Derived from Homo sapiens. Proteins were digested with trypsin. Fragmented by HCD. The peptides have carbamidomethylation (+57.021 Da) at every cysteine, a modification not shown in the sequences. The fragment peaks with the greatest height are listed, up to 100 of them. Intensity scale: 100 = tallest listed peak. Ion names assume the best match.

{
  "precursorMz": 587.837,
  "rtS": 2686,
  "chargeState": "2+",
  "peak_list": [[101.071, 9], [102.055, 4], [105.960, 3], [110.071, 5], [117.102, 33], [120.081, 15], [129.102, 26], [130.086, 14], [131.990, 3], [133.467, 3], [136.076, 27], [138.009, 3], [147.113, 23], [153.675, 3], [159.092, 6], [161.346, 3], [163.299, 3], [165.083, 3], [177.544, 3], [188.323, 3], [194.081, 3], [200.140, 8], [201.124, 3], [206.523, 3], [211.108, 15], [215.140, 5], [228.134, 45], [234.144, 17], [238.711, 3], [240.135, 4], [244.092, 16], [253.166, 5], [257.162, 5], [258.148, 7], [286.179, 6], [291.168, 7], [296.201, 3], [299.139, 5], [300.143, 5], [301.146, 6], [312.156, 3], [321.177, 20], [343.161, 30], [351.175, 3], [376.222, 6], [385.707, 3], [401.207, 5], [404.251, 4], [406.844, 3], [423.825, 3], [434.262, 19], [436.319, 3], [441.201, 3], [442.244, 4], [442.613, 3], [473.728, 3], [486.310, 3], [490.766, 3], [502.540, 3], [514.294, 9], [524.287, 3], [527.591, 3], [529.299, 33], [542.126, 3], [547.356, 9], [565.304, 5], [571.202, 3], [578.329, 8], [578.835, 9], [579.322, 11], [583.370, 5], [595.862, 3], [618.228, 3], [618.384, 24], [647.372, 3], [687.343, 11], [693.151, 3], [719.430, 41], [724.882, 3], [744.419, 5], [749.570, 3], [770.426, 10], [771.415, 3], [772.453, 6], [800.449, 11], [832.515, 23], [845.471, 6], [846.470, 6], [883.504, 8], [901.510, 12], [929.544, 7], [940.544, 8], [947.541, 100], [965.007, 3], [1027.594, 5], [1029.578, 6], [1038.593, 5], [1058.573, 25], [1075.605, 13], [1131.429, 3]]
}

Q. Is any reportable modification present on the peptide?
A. No modifications to list.

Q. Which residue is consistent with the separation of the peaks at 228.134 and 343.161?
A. The spacing of 115.027 matches aspartate (D), whose residue mass is 115.027.

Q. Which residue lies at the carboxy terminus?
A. That is lysine (K).

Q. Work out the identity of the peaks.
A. y1 +K (147.11), y2 +S (234.14), y3 +S (321.18), y4 +L (434.26), y6 +AL (618.38), y7 +T (719.43), y8 +L (832.52), y9 +D (947.54), y10 +Q (1075.61), b2 +VQ (228.13), b3 +D (343.16), y1-H2O (129.10), y1-NH3 (130.09), y10-NH3 (1058.57), y10-H2O(2+) (529.30), b2-NH3 (211.11), a2 (200.14), precursor-H2O(2+) (578.84), precursor-NH3(2+) (579.32), int. LS (201.12), int. LT (215.14), int. QD (244.09), int. LTA (286.18), Q immonium (101.07)

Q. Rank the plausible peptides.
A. VQDLTALLSSK
ID confidence: 99%